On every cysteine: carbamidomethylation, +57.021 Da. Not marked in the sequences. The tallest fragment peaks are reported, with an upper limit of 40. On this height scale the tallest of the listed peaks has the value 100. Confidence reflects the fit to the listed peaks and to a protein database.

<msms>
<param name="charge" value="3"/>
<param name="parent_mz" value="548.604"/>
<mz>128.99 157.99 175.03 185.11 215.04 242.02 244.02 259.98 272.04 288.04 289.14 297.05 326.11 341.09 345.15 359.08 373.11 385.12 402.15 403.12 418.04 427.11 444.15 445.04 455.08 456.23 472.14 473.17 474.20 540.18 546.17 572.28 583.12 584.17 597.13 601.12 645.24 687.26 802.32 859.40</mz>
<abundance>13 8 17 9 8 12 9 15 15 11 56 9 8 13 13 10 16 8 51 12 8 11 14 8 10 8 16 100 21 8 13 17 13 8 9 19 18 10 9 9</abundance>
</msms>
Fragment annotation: y1 at 175.03, y3 at 289.14, y4 at 402.15, y5 at 473.17, y6 at 572.28, y7 at 687.26, y8 at 802.32, y9 at 859.40, b3 at 259.98, b4 at 373.11, b5 at 472.14, y1-NH3 at 157.99, y2-NH3 at 215.04, y3-NH3 at 272.04, y4-NH3 at 385.12, b3-H2O at 242.02, a5 at 444.15, y4 iso1 at 403.12, y5 iso1 at 474.20
Match: GSDLVQGGAGDDVALGGR
ID confidence: 99%
Matched intensity: 64% | Bonds covered: 11 of 17 | Source protein: Hemolysin-type calcium-binding region (Tery_2710, Q111C6) | Location: 140-157

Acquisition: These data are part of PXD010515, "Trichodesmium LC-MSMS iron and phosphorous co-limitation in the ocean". Sample: Trichodesmium erythraeum IMS101. Sample details: strain: IMS101. For digestion, trypsin was used. Instrument | Orbitrap Fusion. Fragment m/z values are accurate only to about 0.5.